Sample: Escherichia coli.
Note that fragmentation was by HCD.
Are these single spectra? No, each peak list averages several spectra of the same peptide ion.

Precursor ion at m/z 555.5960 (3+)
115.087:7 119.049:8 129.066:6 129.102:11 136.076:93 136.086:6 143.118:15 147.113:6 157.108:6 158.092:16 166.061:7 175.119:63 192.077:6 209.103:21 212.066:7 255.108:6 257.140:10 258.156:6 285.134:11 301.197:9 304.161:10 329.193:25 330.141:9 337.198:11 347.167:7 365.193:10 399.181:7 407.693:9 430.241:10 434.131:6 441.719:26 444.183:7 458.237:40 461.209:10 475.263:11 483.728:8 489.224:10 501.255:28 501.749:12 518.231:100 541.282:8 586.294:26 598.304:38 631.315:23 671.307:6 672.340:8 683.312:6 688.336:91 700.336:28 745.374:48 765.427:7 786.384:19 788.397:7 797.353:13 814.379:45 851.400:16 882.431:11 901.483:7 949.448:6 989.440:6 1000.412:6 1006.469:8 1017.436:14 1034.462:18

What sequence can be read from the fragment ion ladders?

From precursor m/z 555.5960 and charge 3+, the neutral mass comes to 1663.766 Da.

y series, C-terminal residue first, counted from water plus a proton (19.018):
y1 175.119: +156.101 = R
y3 347.167: +172.048 = maybe D + G; order not shown
y4 461.209: +114.042 = N
y5 518.231: +57.022 = G
y6 631.315: +113.084 = L/I
y7 688.336: +57.021 = G
y8 851.400: +163.064 = Y
Step from the final y ion to the whole peptide (MH+): 813.37 = residues not identified by this step

Take a proton (1.007) as the start and read the b series from the N-terminus:
b2 258.156: +257.149 = maybe E + K, or R + T; order not shown
b3 329.193: +71.037 = A
b4 458.237: +129.044 = E
b5 586.294: +128.057 = Q
b6 700.336: +114.042 = N
b7 814.379: +114.043 = N
b9 1034.462: +220.083 = maybe G + Y; order not shown

From these steps alone: {257.149}AEQNNYGLGN{172.048}R. Read L as L or I.

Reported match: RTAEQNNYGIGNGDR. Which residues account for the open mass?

RT weighs 257.149, for the gap of 257.149.
GD weighs 172.048, for the gap of 172.048.
Total: 1663.766 Da calculated, 1663.766 Da from the precursor.

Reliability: 99%
Annotated peaks: imm. Y = 136.076 | y1-H2O+ = 157.108 | y1-NH3+ = 158.092 | y1+ = 175.119 | b2+ = 258.156 | b5-NH3++ = 285.134 | a3+ = 301.197 | b3+ = 329.193 | y3-NH3+ = 330.141 | y3+ = 347.167 | b7-NH3++ = 399.181 | b7++ = 407.693 | a4+ = 430.241 | y4-NH3+ = 444.183 | b4+ = 458.237 | y4+ = 461.209 | b8++ = 489.224 | y5+ = 518.231 | b5+ = 586.294 | y6+ = 631.315 | y7-NH3+ = 671.307 | a6+ = 672.340 | b6-NH3+ = 683.312 | y7+ = 688.336 | b6+ = 700.336 | a7+ = 786.384 | b7-NH3+ = 797.353 | b7+ = 814.379 | y8+ = 851.400 | a9+ = 1006.469 | b9-NH3+ = 1017.436 | b9+ = 1034.462